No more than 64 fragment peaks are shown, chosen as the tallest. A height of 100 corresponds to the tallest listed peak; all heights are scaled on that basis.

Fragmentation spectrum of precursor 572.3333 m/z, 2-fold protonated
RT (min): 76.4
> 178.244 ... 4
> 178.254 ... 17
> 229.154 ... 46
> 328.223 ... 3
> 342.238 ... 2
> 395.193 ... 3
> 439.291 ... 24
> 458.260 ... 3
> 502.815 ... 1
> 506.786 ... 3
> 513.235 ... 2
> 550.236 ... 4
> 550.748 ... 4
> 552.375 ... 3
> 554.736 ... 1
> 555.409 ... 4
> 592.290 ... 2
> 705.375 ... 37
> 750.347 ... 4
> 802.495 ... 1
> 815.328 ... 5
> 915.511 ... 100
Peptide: HPPM(+15.99)ILPLPL, firm
Mass error: -0.1 ppm
Matched intensity: 81%
Measured neutral mass: 1142.652 Da
Labelled peaks:
y2+	229.15
y3+	342.24
y4+	439.29
y5+	552.38
b5+	592.29
b6+	705.38
b8+	915.51
b8++	458.26
b9++	506.79

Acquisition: Species of origin: Homo sapiens. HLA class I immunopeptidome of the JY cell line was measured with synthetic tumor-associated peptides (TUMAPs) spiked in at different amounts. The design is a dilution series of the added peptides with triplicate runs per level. Sample details: strain: JY cell line. The peptides were not produced by a protease digestion step. MS2 fragmentation method: CID.